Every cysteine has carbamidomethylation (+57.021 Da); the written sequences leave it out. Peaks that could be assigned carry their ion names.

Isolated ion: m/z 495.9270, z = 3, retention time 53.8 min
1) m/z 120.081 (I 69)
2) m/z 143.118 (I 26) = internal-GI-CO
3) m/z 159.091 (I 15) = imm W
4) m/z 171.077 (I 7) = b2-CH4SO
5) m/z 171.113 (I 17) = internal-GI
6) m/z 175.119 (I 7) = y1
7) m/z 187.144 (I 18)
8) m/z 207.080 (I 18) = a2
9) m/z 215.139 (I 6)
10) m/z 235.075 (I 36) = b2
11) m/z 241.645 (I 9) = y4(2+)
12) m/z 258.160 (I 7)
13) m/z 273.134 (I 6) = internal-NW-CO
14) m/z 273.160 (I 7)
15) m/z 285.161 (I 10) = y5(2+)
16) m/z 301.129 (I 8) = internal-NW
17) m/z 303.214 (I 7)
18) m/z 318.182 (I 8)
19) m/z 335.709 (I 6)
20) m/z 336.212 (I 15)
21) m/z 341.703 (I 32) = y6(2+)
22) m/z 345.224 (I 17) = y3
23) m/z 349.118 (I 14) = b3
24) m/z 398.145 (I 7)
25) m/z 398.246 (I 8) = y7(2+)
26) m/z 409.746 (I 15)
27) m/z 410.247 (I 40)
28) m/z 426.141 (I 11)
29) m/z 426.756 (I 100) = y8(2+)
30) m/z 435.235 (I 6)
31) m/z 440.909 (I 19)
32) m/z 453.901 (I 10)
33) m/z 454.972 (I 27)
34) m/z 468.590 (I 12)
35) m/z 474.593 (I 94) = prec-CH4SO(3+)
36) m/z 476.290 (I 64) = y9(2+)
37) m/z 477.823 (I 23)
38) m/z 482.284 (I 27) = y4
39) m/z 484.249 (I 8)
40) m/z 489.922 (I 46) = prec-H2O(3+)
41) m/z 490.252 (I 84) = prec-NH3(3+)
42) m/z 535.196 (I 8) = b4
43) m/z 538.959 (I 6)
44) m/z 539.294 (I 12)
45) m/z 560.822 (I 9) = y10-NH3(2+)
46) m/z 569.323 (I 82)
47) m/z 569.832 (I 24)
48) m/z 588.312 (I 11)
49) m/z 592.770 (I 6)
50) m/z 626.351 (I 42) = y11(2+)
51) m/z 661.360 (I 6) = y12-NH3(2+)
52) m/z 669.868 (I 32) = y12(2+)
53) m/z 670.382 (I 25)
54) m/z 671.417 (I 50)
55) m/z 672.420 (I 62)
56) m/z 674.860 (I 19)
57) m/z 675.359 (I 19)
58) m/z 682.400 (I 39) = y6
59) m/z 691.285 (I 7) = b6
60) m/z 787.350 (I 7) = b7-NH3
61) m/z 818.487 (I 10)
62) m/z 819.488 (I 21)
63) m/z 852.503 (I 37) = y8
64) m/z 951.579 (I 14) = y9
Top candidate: M[Oxidation]SNWVGILSHGLR
Confidence: 99%
Modifications: oxidation on M1 | Chemical formula: C65H104N20O18S | Theoretical neutral mass: 1484.7558 Da | Mass error: +2.3 ppm | Bonds covered: 11 of 12 | Species: Homo sapiens | Residues whose order the peaks leave open: G11-L12

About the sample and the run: The sample comes from Homo sapiens. The peptides result from digestion with trypsin. Peptide fragmentation: HCD.